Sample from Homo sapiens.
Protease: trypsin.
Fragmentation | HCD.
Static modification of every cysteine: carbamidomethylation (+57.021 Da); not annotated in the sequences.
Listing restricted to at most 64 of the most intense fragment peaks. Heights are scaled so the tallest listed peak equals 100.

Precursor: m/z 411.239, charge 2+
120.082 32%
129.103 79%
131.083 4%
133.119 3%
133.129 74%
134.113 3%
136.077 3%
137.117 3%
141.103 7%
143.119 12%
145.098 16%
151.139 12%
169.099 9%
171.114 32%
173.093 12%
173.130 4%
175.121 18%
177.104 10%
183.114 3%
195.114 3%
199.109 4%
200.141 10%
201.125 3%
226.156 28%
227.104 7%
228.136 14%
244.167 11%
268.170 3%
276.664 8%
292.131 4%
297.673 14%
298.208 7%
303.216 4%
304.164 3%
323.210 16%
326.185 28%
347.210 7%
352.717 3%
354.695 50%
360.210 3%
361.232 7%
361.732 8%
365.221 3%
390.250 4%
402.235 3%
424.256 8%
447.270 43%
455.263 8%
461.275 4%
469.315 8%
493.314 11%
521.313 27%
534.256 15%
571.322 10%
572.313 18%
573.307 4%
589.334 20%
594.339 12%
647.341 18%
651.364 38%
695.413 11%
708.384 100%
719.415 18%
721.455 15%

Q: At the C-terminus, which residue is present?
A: The residue is arginine (R).

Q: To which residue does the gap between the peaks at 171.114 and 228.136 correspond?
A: The distance between the peaks is 57.022, which fits the residue mass of glycine (G), 57.021.

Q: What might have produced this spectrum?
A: LGGFGSKR
Estimated confidence: confident
Other contenders: n/a

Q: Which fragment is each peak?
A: y7 (708.384), y7 2+ (354.695), y4 (447.270), y6 (651.364), b2 (171.114), immonium F (120.082), y6 2+ (326.185), y1 (175.121), y5 2+ (297.673), b3 (228.136), y5 (594.339), a2 (143.119), a3 (200.141), y2 (303.216), y3 (390.250), internal-FGS (292.131), p-H2O 2+ (402.235)

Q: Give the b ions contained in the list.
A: b2 and b3.

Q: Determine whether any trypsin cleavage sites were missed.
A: The missed-cleavage count is 1, with no cut after K7.

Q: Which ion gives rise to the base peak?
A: m/z 708.384, ion y7, the last 7 residues (GGFGSKR), charge 1+.

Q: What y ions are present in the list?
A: y1, y2, y3, y4, y5, y6 and y7.